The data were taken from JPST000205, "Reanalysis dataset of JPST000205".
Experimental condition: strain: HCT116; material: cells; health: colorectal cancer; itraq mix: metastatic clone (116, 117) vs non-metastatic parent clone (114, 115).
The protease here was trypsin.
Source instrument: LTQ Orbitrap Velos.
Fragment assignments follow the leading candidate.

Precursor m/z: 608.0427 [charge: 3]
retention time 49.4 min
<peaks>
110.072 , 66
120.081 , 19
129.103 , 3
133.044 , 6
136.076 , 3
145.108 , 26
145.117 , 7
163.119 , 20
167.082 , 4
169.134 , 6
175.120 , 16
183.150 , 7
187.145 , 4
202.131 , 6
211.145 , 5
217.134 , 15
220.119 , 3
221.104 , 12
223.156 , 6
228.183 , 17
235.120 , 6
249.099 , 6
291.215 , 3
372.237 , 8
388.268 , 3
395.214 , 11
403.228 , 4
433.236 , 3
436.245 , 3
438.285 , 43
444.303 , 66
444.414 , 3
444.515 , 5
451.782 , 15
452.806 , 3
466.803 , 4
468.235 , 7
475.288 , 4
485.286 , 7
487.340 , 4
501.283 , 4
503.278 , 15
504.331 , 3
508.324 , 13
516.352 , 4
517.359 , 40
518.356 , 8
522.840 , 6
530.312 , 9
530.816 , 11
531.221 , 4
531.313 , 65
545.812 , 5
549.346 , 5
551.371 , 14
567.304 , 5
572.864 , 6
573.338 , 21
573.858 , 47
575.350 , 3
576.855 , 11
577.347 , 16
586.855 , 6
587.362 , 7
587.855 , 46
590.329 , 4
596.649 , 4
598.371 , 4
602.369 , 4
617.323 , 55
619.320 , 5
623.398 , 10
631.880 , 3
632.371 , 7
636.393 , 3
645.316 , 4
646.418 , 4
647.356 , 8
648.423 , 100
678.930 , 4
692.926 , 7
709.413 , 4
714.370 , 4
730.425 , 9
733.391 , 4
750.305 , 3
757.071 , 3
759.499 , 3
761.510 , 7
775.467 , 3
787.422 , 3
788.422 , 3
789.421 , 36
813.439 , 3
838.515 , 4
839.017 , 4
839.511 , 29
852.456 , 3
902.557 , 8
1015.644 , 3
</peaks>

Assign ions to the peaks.
120.08 (immonium F); 133.04 (immonium C(cam)); 291.22 (y1); 395.21 (b4^2+); 438.29 (y2); 485.29 (internal K[iTRAQ4plex]PD); 517.36 (y6^2+); 531.31 (b5^2+); 549.35 (a2); 551.37 (y3); 587.86 (b6^2+); 598.37 (internal PDK[iTRAQ4plex]L); 602.37 (precursor-17^3+); 623.40 (y8^2+); 648.42 (y4); 692.93 (b8^2+); 759.50 (y9^2+); 761.51 (y5); 789.42 (b4)

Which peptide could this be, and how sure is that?
[iTRAQ4plex]-C[Carbamidomethyl]K[iTRAQ4plex]PDK[iTRAQ4plex]LPLFK[iTRAQ4plex] 99%

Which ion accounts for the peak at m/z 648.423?
m/z: 648.423 | Ion: y4 | Description: the last 4 residues (PLFK), charge 1+

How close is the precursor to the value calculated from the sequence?
With a calculated m/z of 608.0417, the error comes to +1.6 ppm.

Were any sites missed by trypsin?
The peptide has 1, after K5.